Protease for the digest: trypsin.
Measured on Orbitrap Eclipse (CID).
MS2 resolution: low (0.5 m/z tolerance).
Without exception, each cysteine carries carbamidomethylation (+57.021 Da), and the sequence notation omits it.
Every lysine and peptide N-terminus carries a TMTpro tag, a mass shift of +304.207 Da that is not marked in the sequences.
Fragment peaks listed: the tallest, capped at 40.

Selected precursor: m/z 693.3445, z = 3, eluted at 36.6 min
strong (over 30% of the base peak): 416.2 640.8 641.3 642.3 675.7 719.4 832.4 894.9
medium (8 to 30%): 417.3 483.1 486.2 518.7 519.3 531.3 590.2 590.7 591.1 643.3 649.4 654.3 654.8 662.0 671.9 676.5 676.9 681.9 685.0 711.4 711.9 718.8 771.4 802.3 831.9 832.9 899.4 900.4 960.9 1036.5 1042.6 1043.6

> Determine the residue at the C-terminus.
Arginine, symbol R.

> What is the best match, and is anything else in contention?
PEPSANAAHQEPEPGSR, 99%

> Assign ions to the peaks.
416.2 -> y4, 417.3 -> y4 isotope, 518.7 -> y9(2+), 531.3 -> b2, 590.2 -> b9(2+) or y11(2+), 642.3 -> y6, 643.3 -> y6 isotope, 654.3 -> b10(2+), 718.8 -> b11(2+), 771.4 -> y7, 832.4 -> b13(2+), 899.4 -> y8, 1036.5 -> y9, 1042.6 -> b8, 1043.6 -> b8 isotope

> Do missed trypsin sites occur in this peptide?
No missed cleavages.

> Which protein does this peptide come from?
Regulator of polyketide synthase expression (KY5_2464, A0A291Q7A4), residues 2 to 18.

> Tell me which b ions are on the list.
b2, b8, b10, b11 and b13.

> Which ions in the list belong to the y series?
y4, y6, y7, y8 and y9.